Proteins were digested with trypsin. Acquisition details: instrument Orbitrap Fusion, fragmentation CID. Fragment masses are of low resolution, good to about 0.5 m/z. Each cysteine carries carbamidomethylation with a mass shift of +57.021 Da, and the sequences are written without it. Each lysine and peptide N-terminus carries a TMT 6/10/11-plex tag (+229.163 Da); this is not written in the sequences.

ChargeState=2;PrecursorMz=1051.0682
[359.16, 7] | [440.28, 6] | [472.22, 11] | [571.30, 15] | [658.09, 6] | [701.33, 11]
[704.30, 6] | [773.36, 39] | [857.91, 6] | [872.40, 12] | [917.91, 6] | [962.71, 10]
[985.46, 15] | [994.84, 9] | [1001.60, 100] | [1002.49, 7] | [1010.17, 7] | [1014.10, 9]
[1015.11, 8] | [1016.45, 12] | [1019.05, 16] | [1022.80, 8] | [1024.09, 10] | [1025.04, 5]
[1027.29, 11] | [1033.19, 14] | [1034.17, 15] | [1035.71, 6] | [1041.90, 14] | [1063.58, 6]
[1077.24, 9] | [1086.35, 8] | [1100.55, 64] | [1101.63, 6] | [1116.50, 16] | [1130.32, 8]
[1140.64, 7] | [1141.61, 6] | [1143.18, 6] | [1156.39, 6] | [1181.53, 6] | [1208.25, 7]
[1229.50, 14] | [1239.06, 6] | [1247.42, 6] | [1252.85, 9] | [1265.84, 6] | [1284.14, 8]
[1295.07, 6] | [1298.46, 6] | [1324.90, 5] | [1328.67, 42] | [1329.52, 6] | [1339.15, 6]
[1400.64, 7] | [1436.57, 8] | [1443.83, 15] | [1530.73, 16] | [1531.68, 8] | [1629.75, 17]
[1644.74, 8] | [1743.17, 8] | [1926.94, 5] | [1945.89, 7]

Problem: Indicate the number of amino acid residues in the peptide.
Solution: 17 residues in total.

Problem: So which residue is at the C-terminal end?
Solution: Arginine, written R.

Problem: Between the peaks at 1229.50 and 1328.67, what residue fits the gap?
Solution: Spacing 99.17 -> valine (V), residue mass 99.07.

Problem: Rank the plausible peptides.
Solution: EIVSDVIDGNEQLSVVR
Certainty: 99%
Other contenders: none in contention

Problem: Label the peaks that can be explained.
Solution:
- b1+, 359.16
- b2+, 472.22
- b3+, 571.30
- y6+, 701.33
- b5+, 773.36
- b6+, 872.40
- b7+, 985.46
- y9+, 1001.60
- y9+ iso1, 1002.49
- parent-H2O++, 1041.90
- b8+, 1100.55
- b8+ iso1, 1101.63
- y10+, 1116.50
- y11+, 1229.50
- y12+, 1328.67
- y12+ iso1, 1329.52
- b11+, 1400.64
- y13+, 1443.83
- y14+, 1530.73
- y14+ iso1, 1531.68
- y15+, 1629.75
- b16+, 1926.94

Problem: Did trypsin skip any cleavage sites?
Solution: None were missed.

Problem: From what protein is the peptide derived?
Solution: Echinoderm microtubule-associated protein-like 3 (EML3, Q32P44), residues 671 to 687.

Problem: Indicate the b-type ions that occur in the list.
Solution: b1, b2, b3, b5, b6, b7, b8, b11 and b16.

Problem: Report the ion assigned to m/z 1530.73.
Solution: The m/z 1530.73 peak is y14+, meaning the last 14 residues (SDVIDGNEQLSVVR), charge 1+.